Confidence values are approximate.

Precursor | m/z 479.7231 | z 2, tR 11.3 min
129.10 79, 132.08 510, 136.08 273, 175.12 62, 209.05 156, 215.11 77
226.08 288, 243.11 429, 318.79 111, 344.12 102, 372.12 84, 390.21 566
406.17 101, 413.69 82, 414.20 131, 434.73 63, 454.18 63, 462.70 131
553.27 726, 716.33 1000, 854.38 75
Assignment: NQYYGTGR, high
Mods: none
Mass error: +1.3 ppm
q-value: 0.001
Protein: Small ribosomal subunit protein uS9 (rpsI, P0A7X5)
Termini: one end was not made by the enzyme
Peak annotations: {"imm. Y": 136.08, "y1": 175.12, "a2": 215.11, "b2-NH3": 226.08, "b2": 243.11, "y4": 390.21, "b3": 406.17, "y7-H2O++": 413.69, "y5": 553.27, "y6": 716.33}

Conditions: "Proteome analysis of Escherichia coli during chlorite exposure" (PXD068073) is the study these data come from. The analysed material came from Escherichia coli. The protease used was trypsin. The instrument was Orbitrap Astral.